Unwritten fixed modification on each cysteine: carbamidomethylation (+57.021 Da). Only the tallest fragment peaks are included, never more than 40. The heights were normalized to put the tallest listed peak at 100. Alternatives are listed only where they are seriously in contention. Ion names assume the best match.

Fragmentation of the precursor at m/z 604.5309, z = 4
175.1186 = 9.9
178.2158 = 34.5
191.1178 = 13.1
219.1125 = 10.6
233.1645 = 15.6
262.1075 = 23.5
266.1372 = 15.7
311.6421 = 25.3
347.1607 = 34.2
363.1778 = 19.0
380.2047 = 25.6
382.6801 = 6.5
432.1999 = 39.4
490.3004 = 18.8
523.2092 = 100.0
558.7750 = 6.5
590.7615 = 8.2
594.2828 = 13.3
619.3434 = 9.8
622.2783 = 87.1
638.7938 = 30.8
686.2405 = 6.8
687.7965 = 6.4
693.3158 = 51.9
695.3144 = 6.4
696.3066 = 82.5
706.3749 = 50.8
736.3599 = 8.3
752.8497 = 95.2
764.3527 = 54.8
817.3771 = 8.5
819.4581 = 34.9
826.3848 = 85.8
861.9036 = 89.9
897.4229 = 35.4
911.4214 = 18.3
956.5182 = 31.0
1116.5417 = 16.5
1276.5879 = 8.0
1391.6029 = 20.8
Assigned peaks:
- b5, 523.21
- y12^2, 752.85
- y14^2, 861.90
- b6, 622.28
- y13^2, 826.38
- y11^2, 696.31
- b8, 764.35
- b7, 693.32
- y6, 706.37
- y15^2, 897.42
- y7, 819.46
- b7^2, 347.16
- y8, 956.52
- y10^2, 638.79
- b6^2, 311.64
- b5^2, 262.11
- y11, 1391.60
- b4, 363.18
- y4, 490.30
- b9, 911.42
- y9, 1116.54
- a6, 594.28
- internal-AF-CO, 191.12
- internal-AF, 219.11
- y1, 175.12
- y5, 619.34
- y13-H2O^2, 817.38
- a8, 736.36
- y10, 1276.59
- b8^2, 382.68
- y9^2, 558.78
- y11-NH3^2, 687.80
Possible identities:
- HGPACVAAFLDCCHLSETLTR - near certain
PTMs: only the fixed ones | Chemical formula: C101H159N31O32S3 | Calculated mass: 2414.0930 Da | Error: +0.6 ppm | Explained intensity: 88% | Backbone bonds with an ion: 15 of 20 | Protein match: Complement C3 (LOC714514, A0A5F7ZKP5) | Organism: Macaca mulatta | Observed mass: 2414.094 Da

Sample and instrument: The sample was sourced from Macaca mulatta. The sample: material: depleted plasma; health: cortical injury of primary motor cortex; time: 14 days after injury (before second infusion). Protein digestion was performed with trypsin. Note that the data were acquired on Orbitrap Fusion Lumos with HCD fragmentation.